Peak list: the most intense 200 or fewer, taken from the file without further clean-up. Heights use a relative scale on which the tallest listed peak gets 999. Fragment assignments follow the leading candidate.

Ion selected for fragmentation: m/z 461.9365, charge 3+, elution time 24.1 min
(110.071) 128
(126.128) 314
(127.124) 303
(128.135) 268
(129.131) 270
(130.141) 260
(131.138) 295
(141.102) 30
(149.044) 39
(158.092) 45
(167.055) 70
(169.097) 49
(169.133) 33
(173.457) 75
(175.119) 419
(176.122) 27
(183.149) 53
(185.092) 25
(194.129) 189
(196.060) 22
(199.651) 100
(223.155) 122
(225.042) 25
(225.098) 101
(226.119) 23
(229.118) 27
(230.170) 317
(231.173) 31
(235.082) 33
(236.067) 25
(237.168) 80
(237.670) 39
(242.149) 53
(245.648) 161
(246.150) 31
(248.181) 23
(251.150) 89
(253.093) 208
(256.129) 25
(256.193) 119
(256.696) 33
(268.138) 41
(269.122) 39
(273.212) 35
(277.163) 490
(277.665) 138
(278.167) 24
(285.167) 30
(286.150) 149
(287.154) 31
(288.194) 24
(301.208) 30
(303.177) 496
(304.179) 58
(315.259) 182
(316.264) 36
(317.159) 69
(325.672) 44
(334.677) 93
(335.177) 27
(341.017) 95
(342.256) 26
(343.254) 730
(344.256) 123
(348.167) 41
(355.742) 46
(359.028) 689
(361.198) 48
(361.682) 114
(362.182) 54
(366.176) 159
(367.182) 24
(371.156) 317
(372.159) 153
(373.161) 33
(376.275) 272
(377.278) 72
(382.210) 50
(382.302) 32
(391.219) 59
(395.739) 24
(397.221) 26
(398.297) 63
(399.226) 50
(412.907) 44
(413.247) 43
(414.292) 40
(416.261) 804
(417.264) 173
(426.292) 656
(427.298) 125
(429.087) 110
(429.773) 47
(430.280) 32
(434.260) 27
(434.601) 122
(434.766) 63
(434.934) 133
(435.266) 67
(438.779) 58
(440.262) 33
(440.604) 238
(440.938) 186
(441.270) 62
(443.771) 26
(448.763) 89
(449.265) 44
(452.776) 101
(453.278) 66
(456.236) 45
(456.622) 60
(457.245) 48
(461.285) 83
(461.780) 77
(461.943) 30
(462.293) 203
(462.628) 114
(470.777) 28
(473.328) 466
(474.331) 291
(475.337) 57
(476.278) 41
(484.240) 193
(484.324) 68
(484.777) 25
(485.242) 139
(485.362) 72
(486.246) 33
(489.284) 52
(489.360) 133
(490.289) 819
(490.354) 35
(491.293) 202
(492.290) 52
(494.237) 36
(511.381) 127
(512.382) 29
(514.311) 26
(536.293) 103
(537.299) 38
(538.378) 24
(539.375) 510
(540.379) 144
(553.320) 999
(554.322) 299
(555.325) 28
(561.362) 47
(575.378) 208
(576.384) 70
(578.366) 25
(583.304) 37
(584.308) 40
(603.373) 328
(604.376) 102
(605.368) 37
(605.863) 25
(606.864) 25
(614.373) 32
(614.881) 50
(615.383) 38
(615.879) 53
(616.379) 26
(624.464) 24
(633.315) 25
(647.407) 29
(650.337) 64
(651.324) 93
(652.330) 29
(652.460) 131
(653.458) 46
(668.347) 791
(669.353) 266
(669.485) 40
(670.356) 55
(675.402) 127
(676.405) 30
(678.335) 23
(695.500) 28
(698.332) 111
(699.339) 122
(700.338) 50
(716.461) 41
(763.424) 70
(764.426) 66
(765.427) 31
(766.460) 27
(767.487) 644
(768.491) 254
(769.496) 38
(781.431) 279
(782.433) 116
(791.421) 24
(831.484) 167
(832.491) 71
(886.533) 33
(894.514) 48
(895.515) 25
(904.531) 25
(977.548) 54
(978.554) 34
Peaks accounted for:
y1: 175.119
y2: 303.177
y3: 416.261
y4: 553.320
y4++: 277.163
y5: 668.347
y5++: 334.677
y6: 781.431
y6++: 391.219
y7: 894.514
b1: 343.254
b2: 490.289
b3: 603.373
b4: 716.461
b5: 831.484
b6++: 484.777
y1-NH3: 158.092
y2-H2O: 285.167
y2-NH3: 286.150
y4-NH3: 536.293
y5-H2O: 650.337
y5-NH3: 651.324
y5-H2O++: 325.672
y6-H2O: 763.424
y6-H2O++: 382.210
y8-CH4SO: 977.548
b2-CH4SO: 426.292
b3-CH4SO: 539.375
b4-CH4SO: 652.460
b5-CH4SO: 767.487
a1: 315.259
a3: 575.378
prec-CH4SO+++: 440.604
int HI-CO: 223.155
int DH-CO: 225.098
int LD: 229.118
int IQ: 242.149
int HI: 251.150
int DH: 253.093
int LDH: 366.176
int DHIQ: 494.237
immonium H: 110.071
intact tag: 230.170
reporter ion: 126.128
reporter ion: 127.124
reporter ion: 128.135
reporter ion: 129.131
reporter ion: 130.141
reporter ion: 131.138
y1 M+1: 176.122
intact tag M+1: 231.173
y4++ M+1: 277.665
y4++ M+2: 278.167
y2-NH3 M+1: 287.154
y2 M+1: 304.179
a1 M+1: 316.264
y5++ M+1: 335.177
b1 M+1: 344.256
int LDH M+1: 367.182
y3 M+1: 417.264
b2-CH4SO M+1: 427.298
prec-CH4SO+++ M+1: 440.938
prec-CH4SO+++ M+2: 441.270
b2 M+1: 491.293
y4-NH3 M+1: 537.299
b3-CH4SO M+1: 540.379
y4 M+1: 554.322
y4 M+2: 555.325
a3 M+1: 576.384
b3 M+1: 604.376
y5-NH3 M+1: 652.330
b4-CH4SO M+1: 653.458
y5 M+1: 669.353
y5 M+2: 670.356
y6-H2O M+1: 764.426
y6-H2O M+2: 765.427
b5-CH4SO M+1: 768.491
b5-CH4SO M+2: 769.496
y6 M+1: 782.433
b5 M+1: 832.491
y7 M+1: 895.515
y8-CH4SO M+1: 978.554
ID: [+229.1629]-LM[+15.9949]ILDHIQR - 0.99
Chemical formula: C58[13C]4H107N16[15N]O16S
Monoisotopic mass: 1382.7907 Da
Precursor error: -2.2 ppm
Intensity explained: 65%
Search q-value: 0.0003
Observed mass: 1382.788 Da
Residues whose order the peaks leave open: none

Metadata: The sample material stems from Arabidopsis thaliana. The sample: material: seedling. Protease used: trypsin. The peptide ions were fragmented by HCD; the mass spectrometer was Q Exactive.